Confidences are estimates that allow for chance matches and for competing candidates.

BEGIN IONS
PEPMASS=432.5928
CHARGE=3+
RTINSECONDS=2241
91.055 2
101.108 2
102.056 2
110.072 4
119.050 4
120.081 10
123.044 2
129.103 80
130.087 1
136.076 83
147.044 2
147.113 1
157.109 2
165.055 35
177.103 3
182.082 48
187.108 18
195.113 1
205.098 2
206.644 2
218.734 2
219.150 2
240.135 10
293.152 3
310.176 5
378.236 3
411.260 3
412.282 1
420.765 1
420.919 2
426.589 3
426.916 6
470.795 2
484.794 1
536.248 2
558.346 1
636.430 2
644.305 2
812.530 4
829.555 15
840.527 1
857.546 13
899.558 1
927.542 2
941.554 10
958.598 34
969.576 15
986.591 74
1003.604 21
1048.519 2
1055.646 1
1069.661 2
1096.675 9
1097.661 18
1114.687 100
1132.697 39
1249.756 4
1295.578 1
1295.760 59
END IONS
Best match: RVRLKGFEKY
Confidence in the match: 90%
Chemical formula: C60H98N18O14
Error: +4.3 ppm
Species: Homo sapiens
Order not fixed by the main ion series: R1-R3, L4-F7
Annotation:
101.108	Imm-K
102.056	Imm-E
120.081	Imm-F
136.076	Imm-Y
177.103	internal GF-CO
182.082	y1+
205.098	internal GF
206.644	b3++
293.152	y2-NH3+
310.176	y2+
412.282	b3+
420.765	b7-NH3++
426.589	precursor-H2O+++
426.916	precursor-NH3+++
484.794	b8-H2O++
636.430	b5-NH3+
829.555	a7+
840.527	b7-NH3+
857.546	b7+
958.598	a8+
969.576	b8-NH3+
986.591	b8+
1096.675	b9-H2O+
1097.661	b9-NH3+
1114.687	b9+
1295.760	precursor+

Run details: The sample was sourced from Homo sapiens. Data were acquired on peptides that had not been treated with a protease. Which instrument? orbitrap.